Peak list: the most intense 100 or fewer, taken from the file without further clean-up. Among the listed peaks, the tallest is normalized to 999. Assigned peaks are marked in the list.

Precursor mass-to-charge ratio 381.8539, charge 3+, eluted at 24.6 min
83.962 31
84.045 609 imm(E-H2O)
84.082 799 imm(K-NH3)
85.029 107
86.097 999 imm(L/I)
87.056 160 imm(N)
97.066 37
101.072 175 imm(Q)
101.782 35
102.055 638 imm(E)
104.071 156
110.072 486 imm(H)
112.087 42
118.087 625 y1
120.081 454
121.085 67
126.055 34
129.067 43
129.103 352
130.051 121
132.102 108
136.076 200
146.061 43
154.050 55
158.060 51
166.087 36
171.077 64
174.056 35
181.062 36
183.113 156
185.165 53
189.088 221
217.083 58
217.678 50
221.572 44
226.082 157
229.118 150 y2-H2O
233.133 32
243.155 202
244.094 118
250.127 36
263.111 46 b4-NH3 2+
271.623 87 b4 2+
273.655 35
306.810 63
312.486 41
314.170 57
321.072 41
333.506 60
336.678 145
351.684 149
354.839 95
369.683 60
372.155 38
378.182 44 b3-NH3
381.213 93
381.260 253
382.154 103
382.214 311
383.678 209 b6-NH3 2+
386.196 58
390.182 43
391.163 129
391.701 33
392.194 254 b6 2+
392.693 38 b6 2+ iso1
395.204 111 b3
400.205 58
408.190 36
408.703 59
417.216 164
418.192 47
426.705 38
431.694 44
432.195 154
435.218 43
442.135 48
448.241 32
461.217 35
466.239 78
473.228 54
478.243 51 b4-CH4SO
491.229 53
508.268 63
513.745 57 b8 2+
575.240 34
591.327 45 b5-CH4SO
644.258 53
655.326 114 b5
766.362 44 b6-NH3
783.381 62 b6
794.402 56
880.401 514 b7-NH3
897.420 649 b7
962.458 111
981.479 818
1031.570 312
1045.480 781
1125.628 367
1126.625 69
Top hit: KEHM[Oxidation]IQNEV - 99%
Formula: C47H78N14O17S | Share of listed intensity explained: 45% | Protein match: Serine/threonine-protein kinase DCLK1 (DCLK1, O15075) | Protein's organism: Homo sapiens | Measured neutral mass: 1142.540 Da | Order taken from the database: K1-H3

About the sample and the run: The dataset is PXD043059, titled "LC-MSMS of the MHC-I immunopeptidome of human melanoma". In terms of species, the sample is from Homo sapiens. Sample conditions: extract: MHC class I immunoprecipitated peptides. Digestion enzyme: none used. Instrument for these spectra: orbitrap.